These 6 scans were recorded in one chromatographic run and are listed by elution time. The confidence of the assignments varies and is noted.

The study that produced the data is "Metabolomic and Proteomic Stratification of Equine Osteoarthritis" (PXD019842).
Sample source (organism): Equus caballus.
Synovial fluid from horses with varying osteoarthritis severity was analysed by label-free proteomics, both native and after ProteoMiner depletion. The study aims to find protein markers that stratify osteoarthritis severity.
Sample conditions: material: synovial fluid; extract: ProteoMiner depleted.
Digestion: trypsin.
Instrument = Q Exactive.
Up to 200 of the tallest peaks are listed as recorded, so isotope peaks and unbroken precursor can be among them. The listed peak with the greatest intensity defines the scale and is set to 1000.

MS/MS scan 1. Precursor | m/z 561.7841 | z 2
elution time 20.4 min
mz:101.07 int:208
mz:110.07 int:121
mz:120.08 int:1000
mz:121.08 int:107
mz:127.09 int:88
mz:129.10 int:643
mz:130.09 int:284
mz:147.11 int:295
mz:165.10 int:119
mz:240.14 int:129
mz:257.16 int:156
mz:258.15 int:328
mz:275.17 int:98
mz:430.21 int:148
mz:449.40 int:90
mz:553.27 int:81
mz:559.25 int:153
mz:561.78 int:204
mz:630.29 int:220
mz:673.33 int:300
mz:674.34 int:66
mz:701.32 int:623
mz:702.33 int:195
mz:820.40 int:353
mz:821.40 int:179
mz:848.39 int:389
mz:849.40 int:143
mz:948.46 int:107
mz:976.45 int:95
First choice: (+57.02)-RTDEAAFQK
Est. probability: 60%
Not ruled out: RTD(+57.02)EAAFQK (prob. 10%)
Fragment ions (first sequence): imm(Q) = 101.07, imm(F) = 120.08, imm(F) 13C = 121.08, y1-H2O = 129.10, y1-NH3 = 130.09, y1 = 147.11, y2-H2O = 257.16, y2-NH3 = 258.15, y2 = 275.17, b3 = 430.21, parent-NH3^2+ = 553.27, b4 = 559.25, parent^2+ = 561.78, b5 = 630.29, a6 = 673.33, a6 13C = 674.34, b6 = 701.32, b6 13C = 702.33, a7 = 820.40, a7 13C = 821.40, b7 = 848.39, b7 13C = 849.40, a8 = 948.46, b8 = 976.45

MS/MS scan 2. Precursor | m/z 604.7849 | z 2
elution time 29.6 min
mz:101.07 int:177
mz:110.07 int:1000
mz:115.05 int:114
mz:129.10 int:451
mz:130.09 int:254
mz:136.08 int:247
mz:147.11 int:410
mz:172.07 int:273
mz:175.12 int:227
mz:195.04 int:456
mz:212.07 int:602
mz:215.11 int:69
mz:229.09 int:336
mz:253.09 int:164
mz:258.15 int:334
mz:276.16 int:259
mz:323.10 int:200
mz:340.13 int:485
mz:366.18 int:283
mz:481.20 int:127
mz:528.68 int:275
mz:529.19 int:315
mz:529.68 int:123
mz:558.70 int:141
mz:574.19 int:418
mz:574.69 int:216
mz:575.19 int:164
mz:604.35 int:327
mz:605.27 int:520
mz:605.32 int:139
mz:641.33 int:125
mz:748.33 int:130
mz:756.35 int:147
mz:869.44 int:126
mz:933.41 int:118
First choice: NN(-17.03)QIDHIDEK
Est. probability: 40%
Not ruled out: N(-17.03)NQIDHIDEK (prob. 25%); NNQ(-17.03)IDHIDEK (prob. 10%)
Fragment ions (first sequence): imm(Q) = 101.07, imm(H) = 110.07, y1-H2O = 129.10, y1-NH3 = 130.09, y1 = 147.11, b2-NH3 = 195.04, b2 = 212.07, int DH = 253.09, y2-H2O = 258.15, y2 = 276.16, b3-NH3 = 323.10, b3 = 340.13, int IDH = 366.18, int DHID = 481.20, y5 = 641.33, y6 = 756.35, y7 = 869.44, b8 = 933.41

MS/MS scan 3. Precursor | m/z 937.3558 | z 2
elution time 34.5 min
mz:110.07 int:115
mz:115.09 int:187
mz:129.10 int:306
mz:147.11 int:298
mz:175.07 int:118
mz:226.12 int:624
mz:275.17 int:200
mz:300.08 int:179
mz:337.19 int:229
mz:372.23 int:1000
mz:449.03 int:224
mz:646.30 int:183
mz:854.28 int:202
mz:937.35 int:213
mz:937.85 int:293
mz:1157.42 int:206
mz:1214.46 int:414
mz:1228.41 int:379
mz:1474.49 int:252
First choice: DSDGDGIGDVC(+57.02)DNC(+57.02)PQK plus a sodium ion in place of a proton (+21.982 Da), site not determined
Est. probability: 40%
Not ruled out: none in contention
Fragment ions: y1-H2O = 129.10, y1 = 147.11, a2 = 175.07, int PQ = 226.12, y2 = 275.17, b3-H2O = 300.08, y3 = 372.23, y5 = 646.30, b9 = 854.28, parent^2+ = 937.35, parent^2+ 13C = 937.85, y10 = 1214.46, b12 = 1228.41

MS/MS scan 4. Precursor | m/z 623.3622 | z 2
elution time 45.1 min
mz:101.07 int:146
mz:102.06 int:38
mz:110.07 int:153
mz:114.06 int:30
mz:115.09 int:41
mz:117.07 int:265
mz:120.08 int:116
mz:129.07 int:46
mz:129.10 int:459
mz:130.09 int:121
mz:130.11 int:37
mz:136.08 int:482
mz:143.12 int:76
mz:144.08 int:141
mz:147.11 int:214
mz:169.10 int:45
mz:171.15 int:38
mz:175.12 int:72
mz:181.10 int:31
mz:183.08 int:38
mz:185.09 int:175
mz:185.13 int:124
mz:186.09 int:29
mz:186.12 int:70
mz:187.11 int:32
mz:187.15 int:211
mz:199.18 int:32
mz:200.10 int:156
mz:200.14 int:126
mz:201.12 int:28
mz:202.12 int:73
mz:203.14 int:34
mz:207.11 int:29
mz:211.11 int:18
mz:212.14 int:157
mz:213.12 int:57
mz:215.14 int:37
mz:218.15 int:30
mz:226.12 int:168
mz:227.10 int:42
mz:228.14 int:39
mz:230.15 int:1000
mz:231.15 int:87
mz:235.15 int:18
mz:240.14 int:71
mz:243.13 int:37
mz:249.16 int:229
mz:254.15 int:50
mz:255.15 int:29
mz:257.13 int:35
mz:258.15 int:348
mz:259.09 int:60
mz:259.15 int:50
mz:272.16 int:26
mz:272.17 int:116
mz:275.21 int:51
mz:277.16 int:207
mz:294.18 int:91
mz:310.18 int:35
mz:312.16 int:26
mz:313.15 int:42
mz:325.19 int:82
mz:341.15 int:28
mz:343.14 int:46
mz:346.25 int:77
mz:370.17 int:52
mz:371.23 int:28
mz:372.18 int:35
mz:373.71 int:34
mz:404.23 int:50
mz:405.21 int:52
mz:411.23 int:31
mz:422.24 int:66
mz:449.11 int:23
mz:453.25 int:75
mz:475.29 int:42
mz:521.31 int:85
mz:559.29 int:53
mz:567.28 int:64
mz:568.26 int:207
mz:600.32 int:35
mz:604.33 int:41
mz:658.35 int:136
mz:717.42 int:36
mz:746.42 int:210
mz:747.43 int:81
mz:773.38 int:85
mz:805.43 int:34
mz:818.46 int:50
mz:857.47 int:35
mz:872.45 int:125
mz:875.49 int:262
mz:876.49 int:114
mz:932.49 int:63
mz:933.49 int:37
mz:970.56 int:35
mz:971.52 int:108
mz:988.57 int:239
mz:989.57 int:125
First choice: (+57.02)-SLLGTLEEAKK
Est. probability: 60%
Not ruled out: none in contention
Fragment ions: imm(E) = 102.06, a1 = 117.07, y1-H2O = 129.10, y1-NH3 = 130.09, y1-H2O 13C = 130.11, y1 = 147.11, a2 = 230.15, a2 13C = 231.15, b2-H2O = 240.14, int LGT-H2O = 254.15, b2 = 258.15, b2 13C = 259.15, int LGT = 272.16, y2 = 275.21, y3 = 346.25, b3 = 371.23, int LEE = 372.18, y4 = 475.29, y5 = 604.33, y6 = 717.42, y7 = 818.46, y8-H2O = 857.47, y8 = 875.49, y8 13C = 876.49, y9-H2O = 970.56, b9 = 971.52, y9 = 988.57, y9 13C = 989.57

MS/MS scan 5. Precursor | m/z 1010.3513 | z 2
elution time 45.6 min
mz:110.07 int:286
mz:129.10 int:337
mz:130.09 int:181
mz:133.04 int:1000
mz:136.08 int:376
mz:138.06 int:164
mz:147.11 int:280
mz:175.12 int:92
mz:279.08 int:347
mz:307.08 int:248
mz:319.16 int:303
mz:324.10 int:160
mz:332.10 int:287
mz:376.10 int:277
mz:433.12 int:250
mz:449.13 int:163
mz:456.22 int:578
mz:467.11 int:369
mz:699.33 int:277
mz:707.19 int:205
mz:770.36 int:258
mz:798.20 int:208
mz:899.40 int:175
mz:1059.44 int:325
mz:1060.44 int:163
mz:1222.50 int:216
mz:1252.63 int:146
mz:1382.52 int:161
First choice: C(+39.99)YC(+57.02)GNC(+57.02)YC(+57.02)EAGWHGDK
Est. probability: 75%
Not ruled out: none in contention
Fragment ions: imm(H) = 110.07, y1-H2O = 129.10, y1-NH3 = 130.09, imm(C(cam)) = 133.04, imm(Y) = 136.08, y1 = 147.11, a2 = 279.08, b2 = 307.08, y3 = 319.16, int YC(+57.02) = 324.10, int C(+57.02)GN = 332.10, y4 = 456.22, b3 = 467.11, y6 = 699.33, y7 = 770.36, b6 = 798.20, y8 = 899.40, y9 = 1059.44, y9 13C = 1060.44, y10 = 1222.50, y11 = 1382.52

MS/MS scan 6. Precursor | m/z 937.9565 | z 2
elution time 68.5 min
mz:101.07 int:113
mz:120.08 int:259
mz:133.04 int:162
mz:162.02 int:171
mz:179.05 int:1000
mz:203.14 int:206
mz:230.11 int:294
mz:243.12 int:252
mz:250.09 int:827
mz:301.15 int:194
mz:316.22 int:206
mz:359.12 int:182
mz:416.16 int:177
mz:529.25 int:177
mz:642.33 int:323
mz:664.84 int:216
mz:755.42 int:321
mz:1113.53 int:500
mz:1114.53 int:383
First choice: IPC(+57.02)SALLQDDITQAVAC(+57.02)
Est. probability: 90%
Not ruled out: none in contention
Fragment ions: imm(Q) = 101.07, imm(C(cam)) = 133.04, y1 = 179.05, int TQ = 230.11, y2 = 250.09, int TQA = 301.15, int QDD = 359.12, int PC(+57.02)SA = 416.16, b5 = 529.25, b6 = 642.33, b7 = 755.42, b10 = 1113.53, b10 13C = 1114.53